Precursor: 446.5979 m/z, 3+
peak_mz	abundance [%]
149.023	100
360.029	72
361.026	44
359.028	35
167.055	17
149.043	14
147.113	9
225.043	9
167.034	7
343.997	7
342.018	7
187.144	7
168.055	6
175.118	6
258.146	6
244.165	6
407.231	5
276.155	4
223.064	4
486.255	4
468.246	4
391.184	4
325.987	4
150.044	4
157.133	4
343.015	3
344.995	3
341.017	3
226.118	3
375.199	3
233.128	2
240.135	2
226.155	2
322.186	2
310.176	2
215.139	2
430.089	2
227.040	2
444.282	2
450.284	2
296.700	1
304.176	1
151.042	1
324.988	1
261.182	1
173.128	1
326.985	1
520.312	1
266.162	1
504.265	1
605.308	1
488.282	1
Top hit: ALHKAVLTIDEK (90%)
Mods: none; Chemical formula: C60H104N16O18; Calculated monoisotopic mass: 1336.7715 Da; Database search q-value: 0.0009; Neutral mass: 1336.772 Da; Stretches of unproven order: A1-H3, A5-L7
Fragment annotation: 147.11 y1, 276.16 y2, 391.18 y3, 504.27 y4, 605.31 y5, 322.19 b3, 450.28 b4, 258.15 y2-H2O, 486.26 y4-H2O, 304.18 b3-H2O, 157.13 a2

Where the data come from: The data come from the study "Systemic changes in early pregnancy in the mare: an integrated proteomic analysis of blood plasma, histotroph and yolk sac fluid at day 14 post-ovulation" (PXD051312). Material from Equus caballus was analysed. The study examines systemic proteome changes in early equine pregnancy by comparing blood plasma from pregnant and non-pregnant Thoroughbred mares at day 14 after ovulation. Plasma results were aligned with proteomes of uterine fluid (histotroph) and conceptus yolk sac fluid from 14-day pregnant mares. Digestion was done with trypsin. Fragmentation was carried out by HCD.